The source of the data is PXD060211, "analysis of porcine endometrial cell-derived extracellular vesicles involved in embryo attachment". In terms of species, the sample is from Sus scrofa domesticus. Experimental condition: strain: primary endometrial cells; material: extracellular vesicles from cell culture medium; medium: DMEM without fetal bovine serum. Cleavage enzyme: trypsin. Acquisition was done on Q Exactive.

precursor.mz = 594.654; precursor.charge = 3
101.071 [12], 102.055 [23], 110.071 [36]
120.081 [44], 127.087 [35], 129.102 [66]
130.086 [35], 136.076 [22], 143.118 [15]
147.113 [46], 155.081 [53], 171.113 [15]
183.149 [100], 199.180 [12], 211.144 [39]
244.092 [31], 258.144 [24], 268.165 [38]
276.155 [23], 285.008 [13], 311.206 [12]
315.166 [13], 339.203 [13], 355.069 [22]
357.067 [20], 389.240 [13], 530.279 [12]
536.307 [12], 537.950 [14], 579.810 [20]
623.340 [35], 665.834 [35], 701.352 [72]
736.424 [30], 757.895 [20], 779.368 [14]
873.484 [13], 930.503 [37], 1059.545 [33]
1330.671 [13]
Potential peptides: {"LGPLAGDVEGHLSFLEK": "99%"}
Modifications: none | Share of listed intensity explained: 88% | Bond coverage: 14 of 16
Ion assignments:
* 147.113 = y1
* 276.155 = y2
* 389.240 = y3
* 536.307 = y4
* 623.340 = y5
* 736.424 = y6
* 873.484 = y7
* 930.503 = y8
* 1059.545 = y9
* 530.279 = y9^2
* 579.810 = y10^2
* 1330.671 = y12
* 665.834 = y12^2
* 701.352 = y13^2
* 757.895 = y14^2
* 537.950 = y15^3
* 171.113 = b2
* 268.165 = b3
* 129.102 = y1-H2O
* 130.086 = y1-NH3
* 258.144 = y2-H2O
* 143.118 = a2
* 127.087 = internal GP-CO
* 155.081 = internal GP
* 183.149 = internal PL-CO
* 211.144 = internal PL
* 244.092 = internal AGD
* 339.203 = internal GPLA
* 102.055 = imm. E
* 110.071 = imm. H
* 120.081 = imm. F